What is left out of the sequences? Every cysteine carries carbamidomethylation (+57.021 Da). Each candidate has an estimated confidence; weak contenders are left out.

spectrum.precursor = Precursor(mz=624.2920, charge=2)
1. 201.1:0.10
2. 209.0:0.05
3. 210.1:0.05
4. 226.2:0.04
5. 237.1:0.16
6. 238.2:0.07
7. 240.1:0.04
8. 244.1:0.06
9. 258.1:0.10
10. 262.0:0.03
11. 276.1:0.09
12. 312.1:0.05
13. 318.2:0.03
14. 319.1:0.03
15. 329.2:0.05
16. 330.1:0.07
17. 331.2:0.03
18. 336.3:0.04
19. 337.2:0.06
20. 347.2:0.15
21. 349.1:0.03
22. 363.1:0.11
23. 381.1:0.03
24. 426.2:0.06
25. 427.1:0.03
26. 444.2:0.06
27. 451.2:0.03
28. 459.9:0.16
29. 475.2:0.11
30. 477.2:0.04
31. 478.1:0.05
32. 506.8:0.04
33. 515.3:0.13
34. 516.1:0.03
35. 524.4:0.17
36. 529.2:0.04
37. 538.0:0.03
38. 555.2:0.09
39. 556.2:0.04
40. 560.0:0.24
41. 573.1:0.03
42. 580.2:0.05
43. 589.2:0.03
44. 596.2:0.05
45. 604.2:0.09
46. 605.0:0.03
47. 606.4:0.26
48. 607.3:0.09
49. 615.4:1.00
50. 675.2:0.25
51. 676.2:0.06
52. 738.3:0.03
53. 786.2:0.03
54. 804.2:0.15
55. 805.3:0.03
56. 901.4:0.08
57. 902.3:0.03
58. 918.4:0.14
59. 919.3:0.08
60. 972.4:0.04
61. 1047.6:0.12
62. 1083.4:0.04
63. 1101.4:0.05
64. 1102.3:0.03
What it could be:
1) EAENEAEKAEK 0.99
PTMs: none; Calculated mass: 1246.5677 Da; Backbone bonds with an ion: 9 of 10; Species: Bacillus subtilis; Residues the ladder does not order: E10-K11
Fragment annotation: 276.1 = y_2; 347.2 = y_3; 475.2 = y_4; 604.2 = y_5; 675.2 = y_6; 804.2 = y_7; 918.4 = y_8; 459.9 = y_8^2; 1047.6 = y_9; 524.4 = y_9^2; 560.0 = y_10^2; 201.1 = b_2; 444.2 = b_4; 573.1 = b_5; 901.4 = b_8; 972.4 = b_9; 258.1 = y_2-18; 515.3 = y_9-18^2; 312.1 = b_3-18; 426.2 = b_4-18; 555.2 = b_5-18; 1083.4 = b_10-18; 615.4 = precursor-18^2; 605.0 = y_5 M+1; 676.2 = y_6 M+1; 805.3 = y_7 M+1; 902.3 = b_8 M+1; 919.3 = y_8 M+1

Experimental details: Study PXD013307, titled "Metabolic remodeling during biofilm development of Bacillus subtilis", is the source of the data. Taxon: Bacillus subtilis subsp. subtilis NCIB 3610 = ATCC 6051 = DSM 10. Recorded for this sample: strain: NCIB 3610; material: pellicle biofilm cells; time: 28 h. enzyme=trypsin. Ions fragmented via HCD. Low-resolution MS/MS; allow 0.5 m/z on fragment masses.